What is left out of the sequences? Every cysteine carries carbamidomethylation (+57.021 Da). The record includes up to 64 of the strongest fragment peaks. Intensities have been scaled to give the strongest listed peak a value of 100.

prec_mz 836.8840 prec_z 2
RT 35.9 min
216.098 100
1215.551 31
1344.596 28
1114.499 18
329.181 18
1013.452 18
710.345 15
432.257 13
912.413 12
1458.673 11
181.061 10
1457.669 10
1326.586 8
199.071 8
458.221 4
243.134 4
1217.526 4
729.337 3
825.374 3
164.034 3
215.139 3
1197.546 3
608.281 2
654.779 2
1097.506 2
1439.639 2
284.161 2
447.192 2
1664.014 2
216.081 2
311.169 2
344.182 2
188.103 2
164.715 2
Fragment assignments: 432.257: y3 +REK, 710.345: y5 +YD, 825.374: y6 +D, 912.413: y7 +S, 1013.452: y8 +T, 1114.499: y9 +T, 1215.551: y10 +T, 608.281: y10^2+, 1344.596: y11 +E, 1457.669: y12 +I, 729.337: y12^2+, 216.098: b2 +SQ, 329.181: b3 +I, 458.221: b4 +E, 1197.546: y10-H2O, 1326.586: y11-H2O, 1439.639: y12-H2O, 199.071: b2-NH3, 311.169: b3-H2O, 188.103: a2, 215.139: internal IE-CO, 243.134: internal IE, 344.182: internal IET, 1458.673: y12 M+1
Match: SQIETTTSDYDREK
Certainty: 99%
Next best: none close
Modified residues: none
Calculated monoisotopic mass: 1671.7588 Da
Mass error: -3.2 ppm
Explained intensity: 91%
Backbone bonds with an ion: 9 of 13
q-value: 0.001
Precursor neutral mass: 1671.753 Da
Order not shown by the fragments: S1-Q2, Y10-D11, R12-K14

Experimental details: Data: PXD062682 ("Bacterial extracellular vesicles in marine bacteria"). The enzyme used for digestion was trypsin. Fragment spectra were generated by HCD and measured on Q Exactive HF.